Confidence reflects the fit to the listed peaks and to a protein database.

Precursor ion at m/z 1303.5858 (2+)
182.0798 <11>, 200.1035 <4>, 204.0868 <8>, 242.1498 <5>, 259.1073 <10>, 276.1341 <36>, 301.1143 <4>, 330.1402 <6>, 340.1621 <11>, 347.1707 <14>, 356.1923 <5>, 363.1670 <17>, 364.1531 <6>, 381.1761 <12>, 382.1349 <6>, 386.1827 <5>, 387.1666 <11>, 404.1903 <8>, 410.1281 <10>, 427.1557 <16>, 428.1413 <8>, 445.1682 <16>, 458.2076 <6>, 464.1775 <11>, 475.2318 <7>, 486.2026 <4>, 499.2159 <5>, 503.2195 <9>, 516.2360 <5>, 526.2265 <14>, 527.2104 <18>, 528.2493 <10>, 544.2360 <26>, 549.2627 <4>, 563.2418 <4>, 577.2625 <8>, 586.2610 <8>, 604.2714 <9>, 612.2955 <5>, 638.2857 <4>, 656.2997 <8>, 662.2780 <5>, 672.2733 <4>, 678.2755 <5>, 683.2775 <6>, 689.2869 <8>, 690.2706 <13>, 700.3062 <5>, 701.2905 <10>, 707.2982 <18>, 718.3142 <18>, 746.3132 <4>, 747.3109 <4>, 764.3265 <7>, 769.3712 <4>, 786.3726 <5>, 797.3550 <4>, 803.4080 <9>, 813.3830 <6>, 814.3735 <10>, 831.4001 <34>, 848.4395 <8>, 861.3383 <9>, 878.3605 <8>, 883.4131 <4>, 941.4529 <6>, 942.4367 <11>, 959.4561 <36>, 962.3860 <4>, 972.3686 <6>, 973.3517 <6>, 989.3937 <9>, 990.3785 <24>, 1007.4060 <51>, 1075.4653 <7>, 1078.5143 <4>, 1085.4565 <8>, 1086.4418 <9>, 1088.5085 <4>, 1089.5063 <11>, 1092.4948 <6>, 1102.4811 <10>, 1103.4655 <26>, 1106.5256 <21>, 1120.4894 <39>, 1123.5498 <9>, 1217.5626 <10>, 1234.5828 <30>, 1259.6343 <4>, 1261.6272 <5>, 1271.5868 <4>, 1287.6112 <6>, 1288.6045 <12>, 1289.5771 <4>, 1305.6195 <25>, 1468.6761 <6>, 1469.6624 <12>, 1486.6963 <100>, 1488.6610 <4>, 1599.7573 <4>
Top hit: SGNADVYGNEIPGGQYTNLQFQAY, high, 90%
Modifications: none; Elemental formula: C115H164N30O40; Theoretical neutral mass: 2605.1721 Da; Error: -5.8 ppm; Bonds covered: 13 of 23; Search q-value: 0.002; Species: Psylliodes chrysocephalus; Precursor neutral mass: 2605.157 Da; Termini: one end was not made by the enzyme; Residues whose order the peaks leave open: S1-N3, P12-L19, Q22-A23
Ions assigned:
1486.6963  y13+
1007.4060  b10+
1120.4894  b11+
276.1341  internal QF
544.2360  b6+
1103.4655  b11-NH3+
990.3785  b10-NH3+
707.2982  b7+
527.2104  b6-NH3+
363.1670  y3-H2O+
427.1557  b5-H2O+
445.1682  b5+
526.2265  b6-H2O+
347.1707  internal FQA
690.2706  b7-NH3+
381.1761  y3+
1469.6624  y13-NH3+
182.0798  y1+
464.1775  internal YGNE
340.1621  internal PGGQ
1102.4811  b11-H2O+
528.2493  y4+
259.1073  b3+
861.3383  b9-NH3+
604.2714  internal PGGQYT
989.3937  b10-H2O+
689.2869  b7-H2O+
656.2997  y5+
428.1413  b5-NH3+
404.1903  internal QFQ
878.3605  b9+
475.2318  internal QFQA
764.3265  b8+
1092.4948  a11+
330.1402  b4+
364.1531  y3-NH3+
1468.6761  y13-H2O+
242.1498  internal LQ
356.1923  internal NLQ
301.1143  internal NAD
200.1035  internal QA
1599.7573  y14+
746.3132  b8-H2O+

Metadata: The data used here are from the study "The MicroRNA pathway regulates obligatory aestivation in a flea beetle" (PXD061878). The sample was taken from Psylliodes chrysocephalus. Recorded for this sample: material: whole body, adult females (pool of 4). Digestion was done with trypsin. Fragmentation by HCD; spectra measured on Q Exactive.